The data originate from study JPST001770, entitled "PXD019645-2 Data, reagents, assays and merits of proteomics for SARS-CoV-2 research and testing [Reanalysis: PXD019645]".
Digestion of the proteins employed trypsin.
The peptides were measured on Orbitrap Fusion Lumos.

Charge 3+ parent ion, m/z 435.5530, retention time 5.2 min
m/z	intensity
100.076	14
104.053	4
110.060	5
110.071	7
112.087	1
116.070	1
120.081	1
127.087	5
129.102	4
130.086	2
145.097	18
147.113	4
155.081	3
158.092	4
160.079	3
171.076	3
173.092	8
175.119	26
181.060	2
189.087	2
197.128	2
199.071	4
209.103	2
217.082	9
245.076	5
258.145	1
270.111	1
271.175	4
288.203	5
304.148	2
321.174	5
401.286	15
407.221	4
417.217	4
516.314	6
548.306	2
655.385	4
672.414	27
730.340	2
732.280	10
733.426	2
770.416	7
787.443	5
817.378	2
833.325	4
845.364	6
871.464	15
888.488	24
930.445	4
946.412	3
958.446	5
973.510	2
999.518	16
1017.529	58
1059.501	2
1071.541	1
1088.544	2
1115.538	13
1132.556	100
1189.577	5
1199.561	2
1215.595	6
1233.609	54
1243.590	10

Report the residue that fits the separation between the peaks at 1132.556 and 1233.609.
A residue mass of 101.048, that of threonine (T), matches the observed gap of 101.053.

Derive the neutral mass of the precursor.
By the relation M = (m/z − 1.00728) × 3, M is 1303.637 Da.

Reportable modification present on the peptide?
None to report.

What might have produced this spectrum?
ATDETDRDIIR (high)

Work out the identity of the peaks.
175.119: y_1, 288.203: y_2, 401.286: y_3, 516.314: y_4, 672.414: y_5, 787.443: y_6, 888.488: y_7, 1017.529: y_8, 1132.556: y_9, 1233.609: y_10, 173.092: b_2, 158.092: y_1-NH3, 271.175: y_2-NH3, 655.385: y_5-NH3, 770.416: y_6-NH3, 871.464: y_7-NH3, 999.518: y_8-H2O, 1115.538: y_9-NH3, 1215.595: y_10-H2O, 155.081: b_2-H2O, 270.111: b_3-H2O, 145.097: a_2, 189.087: int(TD-CO), 199.071: int(TD-H2O), 217.082: int(TD), 245.076: int(DE), 112.087: immonium R-NH3

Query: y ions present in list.
y1, y2, y3, y4, y5, y6, y7, y8, y9 and y10.